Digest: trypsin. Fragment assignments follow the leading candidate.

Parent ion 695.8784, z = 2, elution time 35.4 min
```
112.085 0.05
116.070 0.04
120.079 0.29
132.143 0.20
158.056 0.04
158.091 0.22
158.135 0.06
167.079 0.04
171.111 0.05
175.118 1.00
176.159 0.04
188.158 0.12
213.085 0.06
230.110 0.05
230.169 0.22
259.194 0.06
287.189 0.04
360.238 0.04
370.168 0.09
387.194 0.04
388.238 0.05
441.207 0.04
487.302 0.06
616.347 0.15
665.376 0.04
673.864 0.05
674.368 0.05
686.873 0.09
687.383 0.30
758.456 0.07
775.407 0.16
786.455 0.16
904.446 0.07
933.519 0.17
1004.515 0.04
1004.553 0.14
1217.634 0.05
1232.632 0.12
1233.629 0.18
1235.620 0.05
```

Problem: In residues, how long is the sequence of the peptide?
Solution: 11 residues long.

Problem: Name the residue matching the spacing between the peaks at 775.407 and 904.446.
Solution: The gap equals 129.039 and corresponds to glutamate (E), which has a residue mass of 129.043.

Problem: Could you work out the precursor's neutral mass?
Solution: Multiplying (m/z − 1.00728) by 2 gives a neutral mass of 1389.742 Da.

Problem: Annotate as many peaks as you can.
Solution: 175.118 y1; 387.194 y3; 775.407 y7; 904.446 y8; 287.189 b1; 388.238 b2; 487.302 b3; 616.347 b4; 687.383 b5; 786.455 b6; 933.519 b7; 1004.553 b8; 158.091 y1-NH3; 370.168 y3-NH3; 441.207 y4-NH3; 259.194 a1; 360.238 a2; 758.456 a6; 686.873 precursor-H2O^2; 171.111 internal-AV; 213.085 internal-PD; 112.085 imm(R-NH3); 120.079 imm(F); 230.169 intact tag

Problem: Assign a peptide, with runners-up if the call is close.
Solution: (tmt)-GTVEAVFAPDR (confidence 0.99)